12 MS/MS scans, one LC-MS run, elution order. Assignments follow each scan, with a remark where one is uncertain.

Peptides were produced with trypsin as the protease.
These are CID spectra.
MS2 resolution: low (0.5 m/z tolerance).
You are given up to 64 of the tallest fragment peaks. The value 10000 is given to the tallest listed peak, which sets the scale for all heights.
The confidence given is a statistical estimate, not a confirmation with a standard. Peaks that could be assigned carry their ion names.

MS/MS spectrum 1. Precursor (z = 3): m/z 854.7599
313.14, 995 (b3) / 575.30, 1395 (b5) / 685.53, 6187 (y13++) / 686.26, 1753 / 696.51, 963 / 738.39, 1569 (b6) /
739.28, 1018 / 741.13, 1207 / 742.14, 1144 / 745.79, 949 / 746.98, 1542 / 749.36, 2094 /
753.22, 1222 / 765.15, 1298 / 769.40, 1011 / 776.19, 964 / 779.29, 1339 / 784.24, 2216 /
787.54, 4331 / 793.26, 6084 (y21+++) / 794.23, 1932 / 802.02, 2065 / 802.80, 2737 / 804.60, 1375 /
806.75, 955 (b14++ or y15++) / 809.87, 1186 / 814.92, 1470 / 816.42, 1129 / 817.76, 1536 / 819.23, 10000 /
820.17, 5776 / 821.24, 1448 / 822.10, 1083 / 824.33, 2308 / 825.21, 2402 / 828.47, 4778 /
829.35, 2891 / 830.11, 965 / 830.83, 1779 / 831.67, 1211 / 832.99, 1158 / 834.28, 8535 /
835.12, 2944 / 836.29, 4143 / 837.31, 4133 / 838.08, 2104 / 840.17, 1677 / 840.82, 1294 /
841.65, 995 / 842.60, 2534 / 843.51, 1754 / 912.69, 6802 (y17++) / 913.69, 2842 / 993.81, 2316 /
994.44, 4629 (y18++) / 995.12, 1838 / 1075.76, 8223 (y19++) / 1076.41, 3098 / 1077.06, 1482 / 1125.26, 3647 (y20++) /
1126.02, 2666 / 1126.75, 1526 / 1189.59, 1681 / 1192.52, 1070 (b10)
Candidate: AIQVYYNPDQPPKPGMIDSATQK as its M+1 isotope
Est. probability: 40%
Also possible: AIQVYYN[Deamidated]PDQPPKPGMIDSATQK (prob. 35%); AIQVYYNPDQPPKPGMIDSATQ[Deamidated]K (prob. 5%); something else (prob. 20%)
Measured neutral mass: 2561.258 Da (M+1 peak)

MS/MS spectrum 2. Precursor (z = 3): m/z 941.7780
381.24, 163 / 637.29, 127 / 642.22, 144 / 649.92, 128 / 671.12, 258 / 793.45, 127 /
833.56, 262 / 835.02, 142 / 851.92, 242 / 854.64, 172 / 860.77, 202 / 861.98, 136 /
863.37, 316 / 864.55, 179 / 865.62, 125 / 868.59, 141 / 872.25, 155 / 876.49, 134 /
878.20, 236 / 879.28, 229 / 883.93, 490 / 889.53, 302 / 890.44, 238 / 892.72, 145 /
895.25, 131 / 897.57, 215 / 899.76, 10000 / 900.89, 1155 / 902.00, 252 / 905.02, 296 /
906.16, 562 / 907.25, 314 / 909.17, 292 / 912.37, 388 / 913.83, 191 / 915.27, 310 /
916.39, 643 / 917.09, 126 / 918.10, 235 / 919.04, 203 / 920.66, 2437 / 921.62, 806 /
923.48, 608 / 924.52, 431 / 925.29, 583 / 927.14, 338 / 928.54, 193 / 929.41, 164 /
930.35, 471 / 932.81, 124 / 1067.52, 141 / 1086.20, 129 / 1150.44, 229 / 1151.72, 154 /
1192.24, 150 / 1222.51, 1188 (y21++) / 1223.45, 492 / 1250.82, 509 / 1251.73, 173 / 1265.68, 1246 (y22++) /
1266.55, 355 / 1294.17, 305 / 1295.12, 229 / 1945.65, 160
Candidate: [Carbamidomethyl]-VHSPSGALEEC[Carbamidomethyl]YVTEIDQDKYAVR
Est. probability: 20%
Also possible: VH[Carbamidomethyl]SPSGALEEC[Carbamidomethyl]YVTEIDQDKYAVR (prob. 10%); something else (prob. 70%)
Same sequence; the site is what is uncertain.
Measured neutral mass: 2822.312 Da

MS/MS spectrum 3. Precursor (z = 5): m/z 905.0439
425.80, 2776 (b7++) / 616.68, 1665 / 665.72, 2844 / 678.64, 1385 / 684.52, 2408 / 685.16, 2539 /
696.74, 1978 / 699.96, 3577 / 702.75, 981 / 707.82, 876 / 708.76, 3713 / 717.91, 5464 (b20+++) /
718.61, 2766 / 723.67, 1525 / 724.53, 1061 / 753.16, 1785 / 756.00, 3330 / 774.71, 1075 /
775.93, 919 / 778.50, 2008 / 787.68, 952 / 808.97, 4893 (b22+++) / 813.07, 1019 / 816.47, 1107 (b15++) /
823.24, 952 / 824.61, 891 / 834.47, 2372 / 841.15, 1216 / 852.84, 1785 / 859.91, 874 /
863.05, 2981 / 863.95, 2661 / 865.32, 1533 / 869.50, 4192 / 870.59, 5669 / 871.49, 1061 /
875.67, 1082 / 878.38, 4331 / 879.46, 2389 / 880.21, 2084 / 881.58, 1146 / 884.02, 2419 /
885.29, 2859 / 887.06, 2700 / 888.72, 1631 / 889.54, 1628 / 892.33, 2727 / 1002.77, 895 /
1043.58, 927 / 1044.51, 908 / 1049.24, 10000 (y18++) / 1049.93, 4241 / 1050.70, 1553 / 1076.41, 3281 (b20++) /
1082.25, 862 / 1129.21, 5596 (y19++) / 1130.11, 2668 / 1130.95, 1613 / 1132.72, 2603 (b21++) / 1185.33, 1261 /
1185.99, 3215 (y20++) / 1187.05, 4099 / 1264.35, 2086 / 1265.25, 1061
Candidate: VERRPPDAGGC[Carbamidomethyl]LHADTDM[Oxidation]GVLC[Carbamidomethyl]PTGC[Carbamidomethyl]TLQQTLLNQERPIK as its M+1 isotope
Est. probability: 70%
Also possible: something else (prob. 30%)
Measured neutral mass: 4520.183 Da (M+1 peak)

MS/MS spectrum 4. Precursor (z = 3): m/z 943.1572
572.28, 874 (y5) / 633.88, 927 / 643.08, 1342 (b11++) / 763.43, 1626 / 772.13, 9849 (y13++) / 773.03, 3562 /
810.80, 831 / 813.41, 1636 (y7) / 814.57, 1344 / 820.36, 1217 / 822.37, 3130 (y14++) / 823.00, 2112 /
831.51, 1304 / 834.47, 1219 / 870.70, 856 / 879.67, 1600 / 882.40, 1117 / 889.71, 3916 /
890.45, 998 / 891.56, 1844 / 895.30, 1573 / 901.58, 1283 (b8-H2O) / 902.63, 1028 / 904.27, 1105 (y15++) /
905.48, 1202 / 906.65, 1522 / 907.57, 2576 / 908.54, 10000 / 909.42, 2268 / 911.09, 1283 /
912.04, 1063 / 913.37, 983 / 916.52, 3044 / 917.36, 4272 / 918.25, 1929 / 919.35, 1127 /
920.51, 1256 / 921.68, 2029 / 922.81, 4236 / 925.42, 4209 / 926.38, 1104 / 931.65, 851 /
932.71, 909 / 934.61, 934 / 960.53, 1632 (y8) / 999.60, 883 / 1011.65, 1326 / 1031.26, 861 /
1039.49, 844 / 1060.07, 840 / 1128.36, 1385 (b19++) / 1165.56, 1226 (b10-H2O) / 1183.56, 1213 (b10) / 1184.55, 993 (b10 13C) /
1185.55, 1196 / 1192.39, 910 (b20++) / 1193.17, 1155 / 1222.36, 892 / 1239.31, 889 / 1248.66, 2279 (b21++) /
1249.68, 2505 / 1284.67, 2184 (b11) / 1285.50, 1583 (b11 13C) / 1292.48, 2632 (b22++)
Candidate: FTHLGHILTYTPQNNEFQLQLSPK as its M+1 isotope
Est. probability: 80%
Also possible: something else (prob. 20%)
Measured neutral mass: 2826.450 Da (M+1 peak)

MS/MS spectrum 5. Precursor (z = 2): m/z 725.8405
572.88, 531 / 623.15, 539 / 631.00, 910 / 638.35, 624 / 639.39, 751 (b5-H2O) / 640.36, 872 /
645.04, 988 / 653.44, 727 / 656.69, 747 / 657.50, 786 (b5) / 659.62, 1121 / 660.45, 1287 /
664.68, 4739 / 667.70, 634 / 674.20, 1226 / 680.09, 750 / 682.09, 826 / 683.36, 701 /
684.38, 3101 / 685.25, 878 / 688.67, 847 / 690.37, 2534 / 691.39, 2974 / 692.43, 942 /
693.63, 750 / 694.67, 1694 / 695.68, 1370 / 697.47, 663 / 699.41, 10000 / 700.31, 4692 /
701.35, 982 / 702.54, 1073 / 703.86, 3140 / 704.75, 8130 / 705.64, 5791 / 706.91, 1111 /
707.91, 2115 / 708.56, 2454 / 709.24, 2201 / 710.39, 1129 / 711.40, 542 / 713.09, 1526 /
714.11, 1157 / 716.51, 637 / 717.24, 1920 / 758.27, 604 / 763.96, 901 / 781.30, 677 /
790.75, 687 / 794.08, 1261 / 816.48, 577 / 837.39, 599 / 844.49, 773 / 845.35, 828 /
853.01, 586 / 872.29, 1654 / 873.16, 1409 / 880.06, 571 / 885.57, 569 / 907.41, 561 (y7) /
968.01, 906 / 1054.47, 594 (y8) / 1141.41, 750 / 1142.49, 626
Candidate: DH[Carbamidomethyl]SFLGFEWQK
Est. probability: 25%
Also possible: [Carbamidomethyl]-DHSFLGFEWQK (prob. 5%); D[Carbamidomethyl]HSFLGFEWQK (prob. 5%); something else (prob. 65%)
Same sequence; the site is what is uncertain.
Measured neutral mass: 1449.666 Da

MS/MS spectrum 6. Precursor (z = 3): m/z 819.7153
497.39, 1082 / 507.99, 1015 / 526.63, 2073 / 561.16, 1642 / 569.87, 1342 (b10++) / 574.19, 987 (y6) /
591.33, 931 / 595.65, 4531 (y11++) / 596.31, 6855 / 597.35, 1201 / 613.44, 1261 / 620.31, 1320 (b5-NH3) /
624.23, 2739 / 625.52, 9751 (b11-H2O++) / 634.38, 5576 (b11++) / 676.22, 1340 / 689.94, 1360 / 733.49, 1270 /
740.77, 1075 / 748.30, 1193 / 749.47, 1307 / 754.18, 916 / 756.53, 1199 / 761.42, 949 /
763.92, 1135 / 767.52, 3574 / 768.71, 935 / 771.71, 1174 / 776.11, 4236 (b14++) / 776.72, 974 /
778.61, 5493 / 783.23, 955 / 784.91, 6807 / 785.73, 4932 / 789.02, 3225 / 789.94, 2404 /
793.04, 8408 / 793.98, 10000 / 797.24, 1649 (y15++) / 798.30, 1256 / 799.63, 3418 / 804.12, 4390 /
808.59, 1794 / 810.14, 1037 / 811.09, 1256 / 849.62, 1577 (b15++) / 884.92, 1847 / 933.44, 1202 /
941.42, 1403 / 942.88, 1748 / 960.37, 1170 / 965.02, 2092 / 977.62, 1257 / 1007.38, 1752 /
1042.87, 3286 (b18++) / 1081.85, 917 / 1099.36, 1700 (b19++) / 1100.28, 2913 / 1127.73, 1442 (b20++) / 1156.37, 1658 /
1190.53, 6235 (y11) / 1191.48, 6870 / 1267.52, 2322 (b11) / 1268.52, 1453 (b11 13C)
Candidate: [Carbamidomethyl]-SQHVQVEEGSEPDAFWEALGGK
Est. probability: 30%
Also possible: SQH[Carbamidomethyl]VQVEEGSEPDAFWEALGGK (prob. 20%); SQHVQVEE[Carbamidomethyl]GSEPDAFWEALGGK (prob. 10%); SQHVQVE[Carbamidomethyl]EGSEPDAFWEALGGK (prob. 5%); something else (prob. 35%)
Same sequence; the site is what is uncertain.
Measured neutral mass: 2456.124 Da

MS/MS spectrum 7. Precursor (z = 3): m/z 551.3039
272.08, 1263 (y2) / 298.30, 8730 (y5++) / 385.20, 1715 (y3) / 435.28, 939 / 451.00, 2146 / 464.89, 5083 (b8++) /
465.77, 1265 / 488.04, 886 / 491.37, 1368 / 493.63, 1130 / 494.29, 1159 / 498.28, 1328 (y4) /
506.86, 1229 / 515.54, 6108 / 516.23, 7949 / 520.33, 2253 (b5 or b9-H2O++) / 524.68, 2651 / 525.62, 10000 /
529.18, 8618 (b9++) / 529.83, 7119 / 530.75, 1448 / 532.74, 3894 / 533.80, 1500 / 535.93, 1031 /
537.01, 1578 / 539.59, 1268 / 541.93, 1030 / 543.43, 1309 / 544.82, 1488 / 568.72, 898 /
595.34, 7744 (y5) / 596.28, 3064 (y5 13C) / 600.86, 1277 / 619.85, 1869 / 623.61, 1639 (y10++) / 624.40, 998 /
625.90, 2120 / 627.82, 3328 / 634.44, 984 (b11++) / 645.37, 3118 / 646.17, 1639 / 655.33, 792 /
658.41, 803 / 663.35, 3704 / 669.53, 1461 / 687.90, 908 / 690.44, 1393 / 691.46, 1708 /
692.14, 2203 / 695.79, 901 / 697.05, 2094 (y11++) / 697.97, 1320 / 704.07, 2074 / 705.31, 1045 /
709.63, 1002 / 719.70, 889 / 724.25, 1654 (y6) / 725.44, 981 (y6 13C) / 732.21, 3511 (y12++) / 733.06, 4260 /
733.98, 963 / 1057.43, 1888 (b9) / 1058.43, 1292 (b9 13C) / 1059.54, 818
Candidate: GMAFLH[Carbamidomethyl]TLEPLIPR
Est. probability: 70%
Also possible: something else (prob. 30%)
Measured neutral mass: 1650.890 Da

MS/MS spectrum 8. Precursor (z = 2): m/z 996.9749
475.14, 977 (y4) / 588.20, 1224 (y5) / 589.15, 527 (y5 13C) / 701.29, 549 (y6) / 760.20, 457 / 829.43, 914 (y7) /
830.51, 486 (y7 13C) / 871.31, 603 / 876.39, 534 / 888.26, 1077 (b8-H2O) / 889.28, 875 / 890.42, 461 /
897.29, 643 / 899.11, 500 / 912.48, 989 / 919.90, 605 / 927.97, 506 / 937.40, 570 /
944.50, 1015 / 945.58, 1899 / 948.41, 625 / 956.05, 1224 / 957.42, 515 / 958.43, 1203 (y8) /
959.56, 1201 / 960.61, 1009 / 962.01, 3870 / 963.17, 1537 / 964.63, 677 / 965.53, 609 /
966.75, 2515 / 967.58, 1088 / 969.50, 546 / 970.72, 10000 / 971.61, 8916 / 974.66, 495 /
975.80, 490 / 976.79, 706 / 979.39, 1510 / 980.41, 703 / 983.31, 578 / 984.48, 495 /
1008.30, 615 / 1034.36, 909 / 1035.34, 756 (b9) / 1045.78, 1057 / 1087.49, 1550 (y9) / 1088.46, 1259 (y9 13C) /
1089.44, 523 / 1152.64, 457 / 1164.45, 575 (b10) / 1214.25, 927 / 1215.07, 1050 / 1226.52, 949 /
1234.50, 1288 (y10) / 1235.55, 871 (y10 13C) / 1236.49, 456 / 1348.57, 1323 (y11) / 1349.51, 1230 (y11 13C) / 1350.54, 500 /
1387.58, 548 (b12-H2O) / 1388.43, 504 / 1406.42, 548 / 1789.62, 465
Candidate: EADESLNFEEQILE[Carbamidomethyl]AAK
Est. probability: 30%
Also possible: EADESLNFEEQILEAAK[Carbamidomethyl] (prob. 5%); something else (prob. 65%)
Same sequence; the site is what is uncertain.
Measured neutral mass: 1991.935 Da

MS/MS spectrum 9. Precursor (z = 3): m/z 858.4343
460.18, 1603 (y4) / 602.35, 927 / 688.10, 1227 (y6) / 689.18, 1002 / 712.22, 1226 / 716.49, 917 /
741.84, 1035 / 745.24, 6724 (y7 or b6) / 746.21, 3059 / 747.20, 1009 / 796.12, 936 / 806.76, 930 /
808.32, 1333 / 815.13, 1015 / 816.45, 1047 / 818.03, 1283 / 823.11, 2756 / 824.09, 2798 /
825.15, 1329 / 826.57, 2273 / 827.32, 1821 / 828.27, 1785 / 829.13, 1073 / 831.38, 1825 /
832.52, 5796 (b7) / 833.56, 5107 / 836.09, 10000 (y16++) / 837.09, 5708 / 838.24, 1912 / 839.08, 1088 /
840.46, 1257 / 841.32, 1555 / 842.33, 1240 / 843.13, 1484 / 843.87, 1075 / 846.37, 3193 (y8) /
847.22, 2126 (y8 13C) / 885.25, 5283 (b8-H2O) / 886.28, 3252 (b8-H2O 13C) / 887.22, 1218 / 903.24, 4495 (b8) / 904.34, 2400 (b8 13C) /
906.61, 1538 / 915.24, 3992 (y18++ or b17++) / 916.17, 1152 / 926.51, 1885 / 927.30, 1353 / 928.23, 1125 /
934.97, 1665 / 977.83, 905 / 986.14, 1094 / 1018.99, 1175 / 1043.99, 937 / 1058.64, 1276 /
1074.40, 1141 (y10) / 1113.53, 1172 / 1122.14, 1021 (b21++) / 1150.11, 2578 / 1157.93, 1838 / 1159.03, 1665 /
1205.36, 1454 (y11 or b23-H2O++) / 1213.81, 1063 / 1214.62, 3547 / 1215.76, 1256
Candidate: [Carbamidomethyl]-LSLVC[Carbamidomethyl]DSAPGPITMDLTGDLEALK
Est. probability: 30%
Also possible: something else (prob. 70%)
Measured neutral mass: 2572.281 Da

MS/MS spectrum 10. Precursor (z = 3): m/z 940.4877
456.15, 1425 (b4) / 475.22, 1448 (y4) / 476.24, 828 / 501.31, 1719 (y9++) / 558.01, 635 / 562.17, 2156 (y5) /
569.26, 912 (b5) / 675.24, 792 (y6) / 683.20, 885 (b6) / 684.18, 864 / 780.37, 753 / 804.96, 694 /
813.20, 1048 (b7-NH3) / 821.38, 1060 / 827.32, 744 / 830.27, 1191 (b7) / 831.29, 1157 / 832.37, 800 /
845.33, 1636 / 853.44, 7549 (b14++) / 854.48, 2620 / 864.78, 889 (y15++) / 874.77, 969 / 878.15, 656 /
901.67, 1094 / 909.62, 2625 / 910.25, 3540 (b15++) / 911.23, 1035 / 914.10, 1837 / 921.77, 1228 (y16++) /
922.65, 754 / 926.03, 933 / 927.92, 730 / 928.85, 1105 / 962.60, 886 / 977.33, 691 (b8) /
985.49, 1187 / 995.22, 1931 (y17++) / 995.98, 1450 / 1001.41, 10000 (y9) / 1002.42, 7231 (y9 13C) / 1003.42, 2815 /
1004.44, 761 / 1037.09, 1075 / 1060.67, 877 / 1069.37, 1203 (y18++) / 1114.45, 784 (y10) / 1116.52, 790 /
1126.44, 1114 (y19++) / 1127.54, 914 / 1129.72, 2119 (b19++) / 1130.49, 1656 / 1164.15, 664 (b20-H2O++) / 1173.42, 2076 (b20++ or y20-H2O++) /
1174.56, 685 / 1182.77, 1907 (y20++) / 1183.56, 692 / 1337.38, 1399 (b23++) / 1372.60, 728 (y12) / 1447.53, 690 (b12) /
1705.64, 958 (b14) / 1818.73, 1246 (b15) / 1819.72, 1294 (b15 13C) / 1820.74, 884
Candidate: NLEVLNFFNN[Deamidated]QIEELPTQISSLQK
Est. probability: 45%
Also possible: NLEVLNFFNNQ[Deamidated]IEELPTQISSLQK (prob. 25%); NLEVLNFFN[Deamidated]NQIEELPTQISSLQK (prob. 25%)
Same sequence; the site is what is uncertain.
Measured neutral mass: 2818.441 Da

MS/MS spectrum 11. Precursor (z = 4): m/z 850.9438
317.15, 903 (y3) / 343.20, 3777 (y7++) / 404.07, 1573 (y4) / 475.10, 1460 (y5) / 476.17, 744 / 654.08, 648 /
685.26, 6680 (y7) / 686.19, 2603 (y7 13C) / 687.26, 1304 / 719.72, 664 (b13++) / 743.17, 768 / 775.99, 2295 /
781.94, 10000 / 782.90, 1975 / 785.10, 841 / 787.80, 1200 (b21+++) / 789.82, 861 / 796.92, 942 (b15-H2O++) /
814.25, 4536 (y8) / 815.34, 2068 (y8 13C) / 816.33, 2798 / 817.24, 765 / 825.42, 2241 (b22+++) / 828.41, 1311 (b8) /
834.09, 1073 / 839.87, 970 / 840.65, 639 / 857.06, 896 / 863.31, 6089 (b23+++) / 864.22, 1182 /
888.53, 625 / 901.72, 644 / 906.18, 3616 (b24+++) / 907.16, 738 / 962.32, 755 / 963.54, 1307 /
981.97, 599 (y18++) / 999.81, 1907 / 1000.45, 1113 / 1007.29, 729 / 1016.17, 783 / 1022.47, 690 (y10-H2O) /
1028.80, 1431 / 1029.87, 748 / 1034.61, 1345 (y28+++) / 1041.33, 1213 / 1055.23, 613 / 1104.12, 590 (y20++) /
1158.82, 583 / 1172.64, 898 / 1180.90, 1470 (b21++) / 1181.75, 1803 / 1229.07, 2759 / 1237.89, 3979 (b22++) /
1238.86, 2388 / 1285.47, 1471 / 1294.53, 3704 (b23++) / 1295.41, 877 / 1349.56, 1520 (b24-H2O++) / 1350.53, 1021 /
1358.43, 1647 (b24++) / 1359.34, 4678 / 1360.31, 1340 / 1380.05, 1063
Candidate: EGISQEALHTQMLTAVQEISH[Carbamidomethyl]LIEPLASAAR
Est. probability: 25%
Also possible: EGISQEALHTQMLTAVQE[Carbamidomethyl]ISHLIEPLASAAR (prob. 10%); something else (prob. 65%)
Same sequence; the site is what is uncertain.
Measured neutral mass: 3399.746 Da

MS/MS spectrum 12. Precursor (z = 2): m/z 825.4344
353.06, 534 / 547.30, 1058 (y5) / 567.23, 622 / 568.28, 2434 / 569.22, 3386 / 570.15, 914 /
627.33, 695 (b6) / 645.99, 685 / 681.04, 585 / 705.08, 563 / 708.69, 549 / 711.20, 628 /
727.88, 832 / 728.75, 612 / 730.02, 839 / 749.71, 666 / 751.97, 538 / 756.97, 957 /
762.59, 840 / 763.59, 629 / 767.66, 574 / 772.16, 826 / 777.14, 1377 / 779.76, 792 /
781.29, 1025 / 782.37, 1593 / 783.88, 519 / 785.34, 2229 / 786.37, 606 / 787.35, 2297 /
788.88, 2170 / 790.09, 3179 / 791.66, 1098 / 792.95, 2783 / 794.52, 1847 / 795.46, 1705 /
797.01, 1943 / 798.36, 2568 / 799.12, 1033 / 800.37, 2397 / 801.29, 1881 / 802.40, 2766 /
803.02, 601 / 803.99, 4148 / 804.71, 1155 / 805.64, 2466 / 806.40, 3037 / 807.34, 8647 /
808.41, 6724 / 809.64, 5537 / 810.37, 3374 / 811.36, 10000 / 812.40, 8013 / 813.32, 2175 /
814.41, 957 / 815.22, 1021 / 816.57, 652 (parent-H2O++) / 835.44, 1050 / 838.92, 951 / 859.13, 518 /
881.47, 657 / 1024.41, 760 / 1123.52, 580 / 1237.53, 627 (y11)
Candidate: N[Deamidated]LLADVETFVADTLK
Est. probability: 50%
Also possible: something else (prob. 50%)
Measured neutral mass: 1648.854 Da